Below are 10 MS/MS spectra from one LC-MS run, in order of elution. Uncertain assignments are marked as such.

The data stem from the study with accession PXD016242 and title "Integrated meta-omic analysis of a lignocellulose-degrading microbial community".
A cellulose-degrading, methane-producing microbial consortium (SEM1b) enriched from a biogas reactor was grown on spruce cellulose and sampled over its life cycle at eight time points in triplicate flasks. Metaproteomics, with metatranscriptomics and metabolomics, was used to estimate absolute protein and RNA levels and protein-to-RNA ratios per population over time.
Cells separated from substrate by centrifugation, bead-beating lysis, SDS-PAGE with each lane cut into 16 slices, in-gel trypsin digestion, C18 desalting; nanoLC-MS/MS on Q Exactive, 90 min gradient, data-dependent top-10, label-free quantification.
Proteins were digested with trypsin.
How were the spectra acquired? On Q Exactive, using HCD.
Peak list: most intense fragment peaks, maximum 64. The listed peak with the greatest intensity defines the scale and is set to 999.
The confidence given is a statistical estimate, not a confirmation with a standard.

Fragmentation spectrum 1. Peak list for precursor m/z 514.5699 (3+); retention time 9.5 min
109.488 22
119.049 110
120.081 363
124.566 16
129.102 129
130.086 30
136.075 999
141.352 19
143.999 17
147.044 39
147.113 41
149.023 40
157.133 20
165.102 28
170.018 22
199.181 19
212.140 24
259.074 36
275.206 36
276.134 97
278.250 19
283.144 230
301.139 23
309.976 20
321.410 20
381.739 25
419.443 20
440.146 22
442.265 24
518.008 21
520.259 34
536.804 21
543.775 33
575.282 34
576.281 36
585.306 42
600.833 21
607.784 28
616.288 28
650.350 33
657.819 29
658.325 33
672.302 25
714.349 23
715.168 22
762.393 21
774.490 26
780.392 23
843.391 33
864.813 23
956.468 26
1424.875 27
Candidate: YFQM[+15.9949]IEEYM[+15.9949]KK (high)
Chemical formula: C70H104N14O21S2
Bond coverage: 7 of 10
Protein's organism: Thermoclostridium stercorarium
Identified fragments: 147.113 -> y1; 275.206 -> y2; 585.306 -> y4; 714.349 -> y5; 843.391 -> y6; 956.468 -> y7; 616.288 -> y9++; 129.102 -> y1-H2O; 130.086 -> y1-NH3; 650.350 -> y5-CH4SO; 283.144 -> a2; 276.134 -> int(FQ); 440.146 -> int(EYM[+15.9949]); 120.081 -> imm F; 136.075 -> imm Y

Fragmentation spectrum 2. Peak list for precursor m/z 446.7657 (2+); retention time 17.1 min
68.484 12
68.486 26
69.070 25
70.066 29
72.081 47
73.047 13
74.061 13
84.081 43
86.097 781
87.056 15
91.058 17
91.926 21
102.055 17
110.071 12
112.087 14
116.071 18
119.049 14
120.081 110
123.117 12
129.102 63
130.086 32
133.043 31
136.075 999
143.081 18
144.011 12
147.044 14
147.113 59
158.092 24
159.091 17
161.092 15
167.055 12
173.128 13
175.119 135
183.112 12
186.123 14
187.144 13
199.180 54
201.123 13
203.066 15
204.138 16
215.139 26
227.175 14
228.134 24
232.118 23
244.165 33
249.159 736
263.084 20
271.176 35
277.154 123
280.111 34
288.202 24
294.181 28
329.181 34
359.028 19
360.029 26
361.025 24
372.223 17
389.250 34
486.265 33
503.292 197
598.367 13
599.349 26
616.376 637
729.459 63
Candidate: YIINTLR (very high)
Chemical formula: C41H69N11O11
Bond coverage: 6 of 6
Protein's organism: Thermoclostridium stercorarium
Identified fragments: 175.119 -> y1; 288.202 -> y2; 389.250 -> y3; 503.292 -> y4; 616.376 -> y5; 729.459 -> y6; 277.154 -> b2; 158.092 -> y1-NH3; 271.176 -> y2-NH3; 598.367 -> y5-H2O; 599.349 -> y5-NH3; 486.265 -> b4-H2O; 249.159 -> a2; 187.144 -> int(TL-CO); 199.180 -> int(II-CO); 215.139 -> int(TL); 227.175 -> int(II); 228.134 -> int(IN); 329.181 -> int(INT); 74.061 -> imm T; 86.097 -> imm L/I; 87.056 -> imm N; 112.087 -> imm R-NH3; 136.075 -> imm Y

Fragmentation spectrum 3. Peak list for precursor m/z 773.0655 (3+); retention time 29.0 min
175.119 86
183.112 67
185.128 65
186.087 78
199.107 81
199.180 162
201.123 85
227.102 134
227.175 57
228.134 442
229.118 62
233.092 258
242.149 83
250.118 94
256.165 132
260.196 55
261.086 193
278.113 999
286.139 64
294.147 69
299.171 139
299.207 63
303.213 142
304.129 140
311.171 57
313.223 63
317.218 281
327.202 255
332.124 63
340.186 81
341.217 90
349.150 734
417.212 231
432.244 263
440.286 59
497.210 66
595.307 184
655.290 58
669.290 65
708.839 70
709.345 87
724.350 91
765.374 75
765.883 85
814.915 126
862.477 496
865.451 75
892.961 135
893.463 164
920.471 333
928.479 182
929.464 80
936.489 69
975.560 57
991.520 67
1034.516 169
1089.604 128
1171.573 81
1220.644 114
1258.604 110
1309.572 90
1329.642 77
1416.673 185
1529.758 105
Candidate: unidentified

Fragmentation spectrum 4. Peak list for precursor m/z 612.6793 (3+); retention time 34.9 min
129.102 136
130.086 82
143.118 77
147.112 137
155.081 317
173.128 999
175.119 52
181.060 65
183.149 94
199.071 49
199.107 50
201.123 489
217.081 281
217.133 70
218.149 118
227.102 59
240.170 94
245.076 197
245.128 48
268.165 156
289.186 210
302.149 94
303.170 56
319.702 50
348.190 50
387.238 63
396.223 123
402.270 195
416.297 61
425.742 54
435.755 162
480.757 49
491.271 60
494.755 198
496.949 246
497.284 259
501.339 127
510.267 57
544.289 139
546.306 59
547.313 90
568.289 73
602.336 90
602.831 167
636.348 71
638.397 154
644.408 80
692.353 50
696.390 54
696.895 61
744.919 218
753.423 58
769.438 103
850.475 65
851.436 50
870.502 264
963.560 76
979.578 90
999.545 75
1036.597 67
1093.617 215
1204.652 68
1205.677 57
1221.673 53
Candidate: no peptide assigned

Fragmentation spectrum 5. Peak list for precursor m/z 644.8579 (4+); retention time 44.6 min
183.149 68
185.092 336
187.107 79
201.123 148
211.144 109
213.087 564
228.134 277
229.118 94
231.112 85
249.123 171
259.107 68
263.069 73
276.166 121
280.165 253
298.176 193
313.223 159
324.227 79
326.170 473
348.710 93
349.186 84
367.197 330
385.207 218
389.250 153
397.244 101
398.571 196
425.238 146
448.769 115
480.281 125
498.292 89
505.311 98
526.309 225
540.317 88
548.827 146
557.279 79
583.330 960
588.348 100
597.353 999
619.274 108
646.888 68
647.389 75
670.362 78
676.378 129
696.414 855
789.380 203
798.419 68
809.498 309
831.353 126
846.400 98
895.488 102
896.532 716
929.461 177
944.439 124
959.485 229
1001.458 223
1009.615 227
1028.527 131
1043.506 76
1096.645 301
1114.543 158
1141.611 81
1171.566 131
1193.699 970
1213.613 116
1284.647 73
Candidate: no reliable match

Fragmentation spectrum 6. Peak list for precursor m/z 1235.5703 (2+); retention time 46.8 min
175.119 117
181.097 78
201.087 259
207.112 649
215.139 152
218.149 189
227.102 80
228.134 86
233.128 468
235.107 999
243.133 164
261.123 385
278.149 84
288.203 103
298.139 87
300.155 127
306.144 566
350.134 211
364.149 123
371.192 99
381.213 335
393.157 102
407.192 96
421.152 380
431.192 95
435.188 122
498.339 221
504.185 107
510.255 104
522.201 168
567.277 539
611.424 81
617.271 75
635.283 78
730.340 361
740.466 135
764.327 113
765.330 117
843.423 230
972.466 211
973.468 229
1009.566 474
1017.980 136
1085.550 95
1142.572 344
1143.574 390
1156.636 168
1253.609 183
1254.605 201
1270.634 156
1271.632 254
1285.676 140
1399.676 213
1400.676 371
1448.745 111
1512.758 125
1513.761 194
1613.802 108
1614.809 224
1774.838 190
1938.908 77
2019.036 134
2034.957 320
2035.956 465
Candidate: unknown

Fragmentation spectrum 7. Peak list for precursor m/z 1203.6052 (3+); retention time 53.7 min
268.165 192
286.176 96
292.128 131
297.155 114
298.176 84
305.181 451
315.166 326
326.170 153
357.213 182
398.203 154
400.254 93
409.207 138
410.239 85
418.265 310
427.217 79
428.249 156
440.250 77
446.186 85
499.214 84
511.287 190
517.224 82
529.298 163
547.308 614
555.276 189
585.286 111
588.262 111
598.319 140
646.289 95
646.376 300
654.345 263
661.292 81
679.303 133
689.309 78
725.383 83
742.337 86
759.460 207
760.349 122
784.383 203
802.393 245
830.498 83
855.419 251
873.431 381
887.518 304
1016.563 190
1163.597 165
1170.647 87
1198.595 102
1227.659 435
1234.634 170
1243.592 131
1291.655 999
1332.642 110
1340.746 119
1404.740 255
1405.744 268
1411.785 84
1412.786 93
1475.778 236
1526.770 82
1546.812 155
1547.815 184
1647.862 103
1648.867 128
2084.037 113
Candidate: not identified

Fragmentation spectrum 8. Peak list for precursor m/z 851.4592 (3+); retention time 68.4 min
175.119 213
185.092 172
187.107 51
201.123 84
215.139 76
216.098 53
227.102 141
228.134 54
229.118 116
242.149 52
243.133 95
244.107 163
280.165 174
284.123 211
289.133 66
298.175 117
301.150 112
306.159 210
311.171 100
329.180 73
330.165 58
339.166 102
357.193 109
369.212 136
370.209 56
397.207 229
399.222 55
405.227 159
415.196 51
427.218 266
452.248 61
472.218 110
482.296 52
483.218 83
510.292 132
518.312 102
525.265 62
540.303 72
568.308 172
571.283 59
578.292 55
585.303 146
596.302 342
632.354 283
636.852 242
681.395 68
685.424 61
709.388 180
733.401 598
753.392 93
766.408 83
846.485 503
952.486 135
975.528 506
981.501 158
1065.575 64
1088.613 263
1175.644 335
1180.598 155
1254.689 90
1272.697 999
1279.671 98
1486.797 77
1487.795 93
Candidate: no reliable match

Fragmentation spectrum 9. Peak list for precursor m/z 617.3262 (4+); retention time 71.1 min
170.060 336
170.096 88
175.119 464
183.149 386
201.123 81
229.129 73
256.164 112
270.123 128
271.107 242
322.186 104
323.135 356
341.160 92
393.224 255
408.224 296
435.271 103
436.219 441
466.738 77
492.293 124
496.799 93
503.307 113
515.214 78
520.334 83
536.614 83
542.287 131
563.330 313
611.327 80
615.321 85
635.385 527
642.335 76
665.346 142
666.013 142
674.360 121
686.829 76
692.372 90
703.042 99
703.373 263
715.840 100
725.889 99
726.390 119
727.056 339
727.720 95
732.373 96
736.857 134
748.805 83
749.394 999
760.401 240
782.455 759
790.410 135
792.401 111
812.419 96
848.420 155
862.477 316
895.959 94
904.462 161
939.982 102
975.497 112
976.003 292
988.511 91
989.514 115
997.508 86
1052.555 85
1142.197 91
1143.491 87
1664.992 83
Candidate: no reliable match

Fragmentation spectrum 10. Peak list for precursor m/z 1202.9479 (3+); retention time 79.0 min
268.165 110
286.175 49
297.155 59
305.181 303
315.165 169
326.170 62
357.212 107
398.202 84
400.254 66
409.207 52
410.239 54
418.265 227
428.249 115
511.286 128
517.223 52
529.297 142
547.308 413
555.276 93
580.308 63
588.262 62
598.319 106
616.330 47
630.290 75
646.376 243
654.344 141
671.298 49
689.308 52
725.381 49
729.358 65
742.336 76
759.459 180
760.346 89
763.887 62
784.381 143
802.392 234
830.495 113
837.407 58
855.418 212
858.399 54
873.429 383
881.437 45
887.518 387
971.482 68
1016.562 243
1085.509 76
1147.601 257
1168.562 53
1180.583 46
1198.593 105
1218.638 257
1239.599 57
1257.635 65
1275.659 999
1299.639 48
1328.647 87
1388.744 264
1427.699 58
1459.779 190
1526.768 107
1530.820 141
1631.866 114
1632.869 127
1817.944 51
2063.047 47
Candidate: not identified
Some peaks fit a peptide that may have been co-isolated: ITAAATSGEAPDITQVGSTWTAAIGAM[+15.9949]EGALVELTGK/3 at m/z 1202.27, with 286.175 -> b3; 305.181 -> y3; 357.212 -> b4; 418.265 -> y4; 428.249 -> b5; 529.297 -> b6; 547.308 -> y5; 616.330 -> b7; 646.376 -> y6; 759.459 -> y7; 802.392 -> b9; 830.495 -> y8; 873.429 -> b10; 887.518 -> y9; 1016.562 -> y10; 1085.509 -> b12; 1198.593 -> b13; 1299.639 -> b14; 1427.699 -> b15; 1526.768 -> b16